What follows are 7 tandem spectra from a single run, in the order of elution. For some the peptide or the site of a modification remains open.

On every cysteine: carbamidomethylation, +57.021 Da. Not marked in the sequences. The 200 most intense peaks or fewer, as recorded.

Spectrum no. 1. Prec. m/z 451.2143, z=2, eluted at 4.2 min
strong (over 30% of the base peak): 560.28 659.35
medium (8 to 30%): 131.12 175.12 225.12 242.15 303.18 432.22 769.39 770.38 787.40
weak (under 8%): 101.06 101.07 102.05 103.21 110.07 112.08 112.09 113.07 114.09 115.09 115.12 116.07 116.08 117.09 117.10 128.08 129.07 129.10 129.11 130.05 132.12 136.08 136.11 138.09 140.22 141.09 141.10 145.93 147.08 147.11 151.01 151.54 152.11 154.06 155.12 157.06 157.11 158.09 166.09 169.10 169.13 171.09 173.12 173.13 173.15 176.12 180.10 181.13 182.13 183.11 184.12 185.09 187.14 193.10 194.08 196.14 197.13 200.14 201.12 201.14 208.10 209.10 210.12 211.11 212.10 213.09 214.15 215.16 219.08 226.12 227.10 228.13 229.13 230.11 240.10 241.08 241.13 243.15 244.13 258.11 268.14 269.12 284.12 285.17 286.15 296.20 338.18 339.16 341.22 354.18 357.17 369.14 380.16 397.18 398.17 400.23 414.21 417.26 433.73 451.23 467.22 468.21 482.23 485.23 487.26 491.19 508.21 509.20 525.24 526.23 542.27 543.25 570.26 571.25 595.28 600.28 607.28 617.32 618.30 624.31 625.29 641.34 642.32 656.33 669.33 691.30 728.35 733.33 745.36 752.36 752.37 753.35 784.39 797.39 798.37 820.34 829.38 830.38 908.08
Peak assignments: y1 +R = 175.12, y2 +Q = 303.18, y3 +P = 400.23, y4 +S = 487.26, y5 +M = 618.30, y6 +D = 733.33, b2 +AP = 169.10, b3 +D = 284.12, y1-H2O = 157.11, y1-NH3 = 158.09, y2-H2O = 285.17, y2-NH3 = 286.15, a2 = 141.10, imm. Q = 101.07, imm. R-NH3 = 112.09, imm. R = 129.11, y1+i = 176.12
Possible identities:
1. APDMSPQR (90%)
Modifications: none | Formula: C36H60N12O13S | Error: +1.9 ppm

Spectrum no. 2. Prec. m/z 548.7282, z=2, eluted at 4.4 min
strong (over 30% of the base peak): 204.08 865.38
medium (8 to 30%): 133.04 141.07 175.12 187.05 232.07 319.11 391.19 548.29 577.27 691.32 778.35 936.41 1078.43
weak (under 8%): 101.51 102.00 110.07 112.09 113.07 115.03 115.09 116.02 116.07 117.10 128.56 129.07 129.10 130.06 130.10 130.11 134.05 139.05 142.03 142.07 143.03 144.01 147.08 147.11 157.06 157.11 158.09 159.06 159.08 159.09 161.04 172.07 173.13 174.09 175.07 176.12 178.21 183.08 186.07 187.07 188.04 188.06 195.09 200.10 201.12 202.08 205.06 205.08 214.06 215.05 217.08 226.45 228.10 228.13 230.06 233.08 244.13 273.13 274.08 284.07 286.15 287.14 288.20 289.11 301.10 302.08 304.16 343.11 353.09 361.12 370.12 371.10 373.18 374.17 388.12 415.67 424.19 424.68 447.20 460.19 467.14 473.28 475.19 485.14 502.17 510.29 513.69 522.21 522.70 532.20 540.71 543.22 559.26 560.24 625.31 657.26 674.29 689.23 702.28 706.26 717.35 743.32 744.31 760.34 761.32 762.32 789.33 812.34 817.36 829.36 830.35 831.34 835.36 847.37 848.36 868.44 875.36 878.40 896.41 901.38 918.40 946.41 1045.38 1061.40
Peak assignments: y1 +R = 175.12, y2 +E = 304.16, y3 +S = 391.19, y4 +W = 577.27, y5 +N = 691.32, y6 +S = 778.35, y7 +S = 865.38, y8 +A = 936.41, b2 +CA = 232.07, b3 +S = 319.11, b6 +SNW = 706.26, y1-H2O = 157.11, y1-NH3 = 158.09, y2-H2O = 286.15, y2-NH3 = 287.14, y3-H2O = 373.18, y3-NH3 = 374.17, y4-H2O = 559.26, y4-NH3 = 560.24, y5-NH3 = 674.29, y6-H2O = 760.34, y6-NH3 = 761.32, y7-H2O = 847.37, y7-NH3 = 848.36, y7-H2O^2 = 424.19, y7-NH3^2 = 424.68, y8-H2O = 918.40, y8-NH3^2 = 460.19, b2-H2O = 214.06, b3-H2O = 301.10, b5-H2O = 502.17, b6-NH3 = 689.23, a1 = 133.04, a2 = 204.08, int(AS-H2O) = 141.07, int(SS-CO) = 147.08, int(SS-H2O) = 157.06, int(AS) = 159.08, int(SN-CO) = 174.09, int(SS) = 175.07, int(SN) = 202.08, int(SE) = 217.08, int(SSN) = 289.11, int(SSNW) = 475.19, imm. R-NH3 = 112.09, imm. W = 159.09, a1+i = 134.05, int(AS-H2O)+i = 142.07, y1+i = 176.12, a2+i = 205.08, b2+i = 233.08
Possible identities:
1. CASSNWSER (99%)
Modifications: only the fixed ones | Formula: C43H65N15O17S | Error: +1.4 ppm

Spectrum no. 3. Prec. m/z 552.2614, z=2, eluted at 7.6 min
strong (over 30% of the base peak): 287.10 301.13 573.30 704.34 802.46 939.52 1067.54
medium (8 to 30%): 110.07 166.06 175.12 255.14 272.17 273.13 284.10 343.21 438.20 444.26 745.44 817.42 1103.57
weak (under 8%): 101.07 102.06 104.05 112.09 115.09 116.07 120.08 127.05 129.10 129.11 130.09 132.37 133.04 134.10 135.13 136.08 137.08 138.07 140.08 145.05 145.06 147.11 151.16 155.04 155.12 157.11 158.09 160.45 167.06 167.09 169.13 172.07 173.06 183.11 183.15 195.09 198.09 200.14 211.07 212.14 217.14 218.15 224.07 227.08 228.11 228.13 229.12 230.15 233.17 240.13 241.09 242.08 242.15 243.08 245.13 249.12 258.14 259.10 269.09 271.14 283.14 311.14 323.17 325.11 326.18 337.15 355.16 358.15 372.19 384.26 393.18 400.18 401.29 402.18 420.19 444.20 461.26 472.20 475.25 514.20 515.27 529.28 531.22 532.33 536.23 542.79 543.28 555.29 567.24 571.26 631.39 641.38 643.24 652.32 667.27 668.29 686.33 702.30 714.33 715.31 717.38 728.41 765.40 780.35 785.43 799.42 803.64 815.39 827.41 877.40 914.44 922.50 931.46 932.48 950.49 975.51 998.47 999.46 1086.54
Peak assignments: y1 +R = 175.12, y2 +P = 272.17, y3 +A = 343.21, y4 +T = 444.26, y5 +E = 573.30, y6 +M = 704.34, y7 +L = 817.42, y8 +N = 931.46, b2 +DG = 173.06, b3 +N = 287.10, b4 +L = 400.18, b5 +M = 531.22, y1-H2O = 157.11, y1-NH3 = 158.09, y2-NH3 = 255.14, y3-NH3 = 326.18, y5-H2O = 555.29, y6-H2O = 686.33, y8-NH3 = 914.44, b2-H2O = 155.04, b3-H2O = 269.09, b5-NH3 = 514.20, b6-NH3 = 643.24, a2 = 145.06, a3 = 259.10, a4 = 372.19, imm. E = 102.06, imm. M = 104.05, imm. R-NH3 = 112.09, imm. R = 129.11
Possible identities:
1. DGNLMETAPR (99%)
Modifications: none | Formula: C44H74N14O17S | Error: +0.5 ppm

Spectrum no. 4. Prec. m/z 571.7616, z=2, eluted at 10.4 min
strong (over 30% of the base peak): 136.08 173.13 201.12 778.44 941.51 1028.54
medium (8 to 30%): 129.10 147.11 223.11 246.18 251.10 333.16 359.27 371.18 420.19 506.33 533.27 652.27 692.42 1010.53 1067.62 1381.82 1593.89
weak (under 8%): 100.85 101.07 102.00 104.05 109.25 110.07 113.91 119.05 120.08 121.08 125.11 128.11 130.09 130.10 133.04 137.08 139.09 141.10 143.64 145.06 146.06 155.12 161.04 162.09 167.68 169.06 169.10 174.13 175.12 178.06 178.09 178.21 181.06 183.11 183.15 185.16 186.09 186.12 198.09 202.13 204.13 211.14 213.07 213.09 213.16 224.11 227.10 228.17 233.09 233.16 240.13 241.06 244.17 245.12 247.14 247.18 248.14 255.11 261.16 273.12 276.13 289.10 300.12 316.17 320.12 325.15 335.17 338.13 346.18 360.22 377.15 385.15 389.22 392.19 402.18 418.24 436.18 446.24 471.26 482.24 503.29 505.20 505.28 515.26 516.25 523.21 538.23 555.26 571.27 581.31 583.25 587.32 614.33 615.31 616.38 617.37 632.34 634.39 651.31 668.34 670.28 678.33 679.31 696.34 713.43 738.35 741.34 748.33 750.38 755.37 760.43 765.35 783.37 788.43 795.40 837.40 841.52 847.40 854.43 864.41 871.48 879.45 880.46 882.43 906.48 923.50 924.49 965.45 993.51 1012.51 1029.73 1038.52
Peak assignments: y1 +K = 147.11, y2 +G = 204.13, y3 +M = 335.17, y4 +F = 482.24, y5 +V = 581.31, y6 +C = 741.34, y6^2 = 371.18, y7 +L = 854.43, b2 +CQ = 289.10, b3 +L = 402.18, y1-H2O = 129.10, y1-NH3 = 130.09, y2-H2O = 186.12, y7-NH3 = 837.40, y8-NH3 = 965.45, b3-NH3 = 385.15, a1 = 133.04, imm. Q = 101.07, imm. M = 104.05, imm. F = 120.08, imm. F+i = 121.08, y1-H2O+i = 130.10
Possible identities:
1. CQLCVFMGK (90%)
Modifications: only the fixed ones | Formula: C48H79N13O13S3 | Error: +0.4 ppm

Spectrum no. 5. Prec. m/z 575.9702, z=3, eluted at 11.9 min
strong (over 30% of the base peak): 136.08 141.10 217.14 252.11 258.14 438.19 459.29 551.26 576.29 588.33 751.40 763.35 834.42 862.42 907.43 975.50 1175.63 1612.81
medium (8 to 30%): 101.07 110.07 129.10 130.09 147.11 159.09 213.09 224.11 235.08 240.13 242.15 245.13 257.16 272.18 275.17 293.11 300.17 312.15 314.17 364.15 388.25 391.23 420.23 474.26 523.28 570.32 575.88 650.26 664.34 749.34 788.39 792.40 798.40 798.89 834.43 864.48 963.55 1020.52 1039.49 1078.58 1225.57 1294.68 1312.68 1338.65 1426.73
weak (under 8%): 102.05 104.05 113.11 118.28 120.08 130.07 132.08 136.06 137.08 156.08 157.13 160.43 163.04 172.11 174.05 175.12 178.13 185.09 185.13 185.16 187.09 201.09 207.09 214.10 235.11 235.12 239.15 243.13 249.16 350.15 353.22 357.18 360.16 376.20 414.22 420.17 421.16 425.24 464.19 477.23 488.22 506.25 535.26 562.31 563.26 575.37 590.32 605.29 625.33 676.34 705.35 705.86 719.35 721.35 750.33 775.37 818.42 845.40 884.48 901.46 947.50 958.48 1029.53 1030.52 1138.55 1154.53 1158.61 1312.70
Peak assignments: y1 +K = 147.11, y2 +Q = 275.17, y3 +L = 388.25, y4 +A = 459.29, y5 +E = 588.33, y6 +Y = 751.40, y6^2 = 376.20, y7 +L = 864.48, y8 +V = 963.55, y9 +D = 1078.58, y10 +P = 1175.63, y11 +H = 1312.68, y12 +N = 1426.73, y13 +W = 1612.81, b2 +IW = 300.17, b3 +N = 414.22, b6 +HPD = 763.35, b7 +V = 862.42, b8 +L = 975.50, b11 +YEA = 1338.65, y1-H2O = 129.10, y1-NH3 = 130.09, y2-H2O = 257.16, y2-NH3 = 258.14, y5-H2O = 570.32, y10-NH3 = 1158.61, y11-H2O = 1294.68, y12-NH3^2 = 705.35, y13-NH3^2 = 798.40, b7-NH3 = 845.40, b8-NH3 = 958.48, a2 = 272.18, a7 = 834.42, a8 = 947.50, int(AL-CO) = 157.13, int(PD-CO) = 185.09, int(AL) = 185.13, int(EA) = 201.09, int(PD) = 213.09, int(NH-CO) = 224.11, int(HP) = 235.12, int(LQ) = 242.15, int(NH) = 252.11, int(YE) = 293.11, int(PDV) = 312.15, int(EAL) = 314.17, int(HPD) = 350.15, int(YEA) = 364.15, int(PDVL) = 425.24, int(WNH) = 438.19, int(NHPD) = 464.19, int(LYEA) = 477.23, imm. Q = 101.07, imm. E = 102.05, imm. H = 110.07, imm. Y = 136.08, imm. W = 159.09, imm. Y+i = 137.08, y13-NH3^2+i = 798.89
Possible identities:
1. IWNHPDVLYEALQK (99%)
Modifications: none | Formula: C81H120N20O22 | Error: +0.1 ppm

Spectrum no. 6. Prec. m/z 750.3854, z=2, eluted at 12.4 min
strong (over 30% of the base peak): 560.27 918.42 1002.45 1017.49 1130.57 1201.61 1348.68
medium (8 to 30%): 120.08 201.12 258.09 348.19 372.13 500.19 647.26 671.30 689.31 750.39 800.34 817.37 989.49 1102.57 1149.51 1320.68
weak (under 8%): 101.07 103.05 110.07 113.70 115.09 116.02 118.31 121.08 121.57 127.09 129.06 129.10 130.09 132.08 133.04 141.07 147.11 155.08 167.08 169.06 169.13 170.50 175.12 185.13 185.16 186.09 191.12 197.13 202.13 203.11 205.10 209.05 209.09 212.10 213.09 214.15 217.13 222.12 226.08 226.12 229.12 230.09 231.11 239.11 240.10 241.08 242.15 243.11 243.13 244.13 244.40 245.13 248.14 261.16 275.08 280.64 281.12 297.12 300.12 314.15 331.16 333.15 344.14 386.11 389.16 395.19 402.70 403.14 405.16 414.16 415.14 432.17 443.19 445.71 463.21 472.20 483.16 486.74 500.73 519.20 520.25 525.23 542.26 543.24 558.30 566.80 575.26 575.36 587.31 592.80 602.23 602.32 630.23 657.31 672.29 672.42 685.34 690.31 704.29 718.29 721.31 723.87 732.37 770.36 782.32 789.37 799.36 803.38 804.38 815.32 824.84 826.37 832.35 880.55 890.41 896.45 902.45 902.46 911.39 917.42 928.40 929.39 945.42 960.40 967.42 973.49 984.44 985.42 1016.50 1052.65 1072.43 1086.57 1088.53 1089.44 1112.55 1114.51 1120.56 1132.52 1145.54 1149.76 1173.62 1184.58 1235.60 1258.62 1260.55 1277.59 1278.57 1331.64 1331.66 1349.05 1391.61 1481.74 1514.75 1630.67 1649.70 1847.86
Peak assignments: y1 +K = 147.11, y6 = 770.36, y7 +F = 917.42, y8 +V = 1016.50, y9 +E = 1145.54, y10 +L = 1258.62, b2 +QL = 242.15, y1-H2O = 129.10, y1-NH3 = 130.09, a1 = 101.07, a2 = 214.15, imm. H = 110.07, imm. F = 120.08, imm. F+i = 121.08
Possible identities:
1. QLLEVFWGQDHK (50%)

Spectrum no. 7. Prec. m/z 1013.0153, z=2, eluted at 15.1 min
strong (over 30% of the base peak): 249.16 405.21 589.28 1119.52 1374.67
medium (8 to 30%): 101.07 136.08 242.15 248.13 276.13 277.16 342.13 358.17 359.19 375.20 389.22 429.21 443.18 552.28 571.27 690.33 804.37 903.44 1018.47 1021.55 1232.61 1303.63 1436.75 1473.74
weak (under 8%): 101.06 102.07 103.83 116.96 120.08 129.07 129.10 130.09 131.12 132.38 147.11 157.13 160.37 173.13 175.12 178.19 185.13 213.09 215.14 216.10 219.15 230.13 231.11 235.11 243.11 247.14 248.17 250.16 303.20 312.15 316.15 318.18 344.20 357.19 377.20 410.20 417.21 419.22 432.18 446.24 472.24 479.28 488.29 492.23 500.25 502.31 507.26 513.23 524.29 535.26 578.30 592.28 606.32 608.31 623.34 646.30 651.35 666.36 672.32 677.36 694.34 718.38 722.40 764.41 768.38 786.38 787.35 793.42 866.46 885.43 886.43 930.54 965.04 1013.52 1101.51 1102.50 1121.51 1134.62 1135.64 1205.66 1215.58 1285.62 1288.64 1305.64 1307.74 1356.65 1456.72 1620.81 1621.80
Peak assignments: y1 +K = 147.11, y2 +T = 248.17, y3 +E = 377.20, y4 +D = 492.23, y5 +P = 589.28, y6 +T = 690.33, y7 +N = 804.37, y8 +V = 903.44, y9 +D = 1018.47, y10 +T = 1119.52, y11 +L = 1232.61, y12 +A = 1303.63, y13 +A = 1374.67, y14 +V = 1473.74, y15 +F = 1620.81, b2 +YL = 277.16, b3 +Q = 405.21, b4 +F = 552.28, b5 +V = 651.35, b6 +A = 722.40, b7 +A = 793.42, b13 = 1436.75, y1-H2O = 129.10, y1-NH3 = 130.09, y3-H2O = 359.19, y5-H2O = 571.27, y6-H2O = 672.32, y7-NH3 = 787.35, y8-H2O = 885.43, y8-NH3 = 886.43, y10-H2O = 1101.51, y11-NH3 = 1215.58, y12-H2O = 1285.62, y13-H2O = 1356.65, y14-NH3 = 1456.72, b4-NH3 = 535.26, a2 = 249.16, int(AL-CO) = 157.13, int(AL) = 185.13, int(PD) = 213.09, int(LT) = 215.14, int(NT) = 216.10, int(FV-CO) = 219.15, int(LQ) = 242.15, int(FV) = 247.14, int(QF) = 276.13, int(TDV) = 316.15, int(FVA) = 318.18, int(PDE) = 342.13, int(QFV) = 375.20, int(LQF) = 389.22, int(TPDE) = 443.18, int(QFVA) = 446.24, imm. Q = 101.07, imm. F = 120.08, imm. Y = 136.08, imm. Q+i = 102.07, a2+i = 250.16
Possible identities:
1. YLQFVAALTDVNTPDETK (99%)
Modifications: none | Formula: C91H141N21O31 | Error: +2.9 ppm

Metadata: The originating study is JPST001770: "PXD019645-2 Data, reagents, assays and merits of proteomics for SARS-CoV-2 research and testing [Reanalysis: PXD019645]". The digesting enzyme was trypsin. Acquisition was done on Orbitrap Fusion Lumos.